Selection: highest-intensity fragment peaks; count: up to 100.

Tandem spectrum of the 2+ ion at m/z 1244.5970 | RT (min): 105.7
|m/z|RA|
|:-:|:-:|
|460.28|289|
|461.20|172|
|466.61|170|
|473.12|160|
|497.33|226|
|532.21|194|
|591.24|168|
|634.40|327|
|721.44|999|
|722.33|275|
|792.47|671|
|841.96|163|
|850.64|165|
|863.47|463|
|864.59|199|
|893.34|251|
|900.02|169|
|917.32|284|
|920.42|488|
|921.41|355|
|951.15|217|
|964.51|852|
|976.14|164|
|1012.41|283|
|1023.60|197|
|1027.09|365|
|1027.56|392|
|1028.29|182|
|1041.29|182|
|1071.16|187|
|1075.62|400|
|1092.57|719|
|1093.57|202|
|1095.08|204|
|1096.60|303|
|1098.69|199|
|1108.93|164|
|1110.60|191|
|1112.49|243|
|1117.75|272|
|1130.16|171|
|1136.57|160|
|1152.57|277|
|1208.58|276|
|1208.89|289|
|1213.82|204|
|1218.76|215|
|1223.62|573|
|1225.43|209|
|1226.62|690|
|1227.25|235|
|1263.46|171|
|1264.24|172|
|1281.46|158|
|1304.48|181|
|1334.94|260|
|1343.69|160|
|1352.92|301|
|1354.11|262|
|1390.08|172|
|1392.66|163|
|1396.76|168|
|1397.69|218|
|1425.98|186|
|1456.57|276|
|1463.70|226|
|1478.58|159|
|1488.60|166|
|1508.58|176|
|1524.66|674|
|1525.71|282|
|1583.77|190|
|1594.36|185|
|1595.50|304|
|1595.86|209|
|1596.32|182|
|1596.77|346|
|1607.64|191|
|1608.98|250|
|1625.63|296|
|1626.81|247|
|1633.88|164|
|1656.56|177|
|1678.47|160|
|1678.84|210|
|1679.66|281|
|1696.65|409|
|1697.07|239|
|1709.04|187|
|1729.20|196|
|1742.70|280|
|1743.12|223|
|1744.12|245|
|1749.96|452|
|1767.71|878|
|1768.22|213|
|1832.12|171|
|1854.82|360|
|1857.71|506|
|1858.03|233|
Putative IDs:
  LAYVALDFDQEMQTAASSSALEK, probability 99%
Modified residues: none
Calculated mass: 2487.1839 Da
Share of listed intensity explained: 42%
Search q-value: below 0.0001
Order not fixed by the main ion series: L1-A2, V4-L6, D9-Q10, A20-K23
Explained peaks: y4 = 460.28 | y6 +SS = 634.40 | y7 +S = 721.44 | y8 +A = 792.47 | y9 +A = 863.47 | y10 +T = 964.51 | y11 +Q = 1092.57 | y12 +M = 1223.62 | y13 +E = 1352.92 | y15 +DQ = 1595.50 | y16 +F = 1742.70 | y17 +D = 1857.71 | y20^2 +VAL = 1071.16 | y21^2 +Y = 1152.57 | b8 = 893.34 | b10 +DQ = 1136.57 | b12 +EM = 1396.76 | b13 +Q = 1524.66 | b14 +T = 1625.63 | b15 +A = 1696.65 | b16 +A = 1767.71 | b17 +S = 1854.82 | y14-17 = 1463.70 | b15-18 = 1678.84 | y7+i = 722.33 | y9+i = 864.59 | y11+i = 1093.57 | y13+i = 1354.11 | b13+i = 1525.71 | b14+i = 1626.81

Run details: The sample material stems from Prymnesium parvum. Proteolytic enzyme: trypsin. For these measurements the instrument was Orbitrap Fusion and fragmentation was done by CID. MS2 resolution: low (0.5 m/z tolerance).